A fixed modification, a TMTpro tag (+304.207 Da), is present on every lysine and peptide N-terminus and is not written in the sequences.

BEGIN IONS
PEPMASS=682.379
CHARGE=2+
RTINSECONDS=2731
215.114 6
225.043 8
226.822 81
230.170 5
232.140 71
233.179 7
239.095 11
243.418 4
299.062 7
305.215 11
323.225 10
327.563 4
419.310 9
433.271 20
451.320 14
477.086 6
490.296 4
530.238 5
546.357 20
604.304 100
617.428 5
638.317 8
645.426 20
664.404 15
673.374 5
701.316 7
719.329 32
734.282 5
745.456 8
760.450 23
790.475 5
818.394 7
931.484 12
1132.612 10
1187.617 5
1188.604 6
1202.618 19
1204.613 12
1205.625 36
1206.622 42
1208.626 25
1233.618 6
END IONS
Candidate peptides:
#1 QLVN(deam)GTVDGR, 0.99
Modified residues: deamidation on N4
Chemical formula: C51[13C]7H99N15[15N]2O20
Cleavages seen: 5 of 9
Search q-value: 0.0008
Precursor neutral mass: 1362.743 Da
Fragment matches: 215.114 [y2-NH3]; 232.140 [y2]; 305.215 [tag ion]; 433.271 [b1]; 546.357 [b2]; 604.304 [y6]; 617.428 [a3]; 645.426 [b3]; 673.374 [precursor-H2O++]; 701.316 [y7-H2O]; 719.329 [y7]; 760.450 [b4]; 818.394 [y8]; 931.484 [y9]; 1132.612 [b8]

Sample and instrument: Proteolytic enzyme: trypsin. Instrument of acquisition: Orbitrap Fusion Lumos.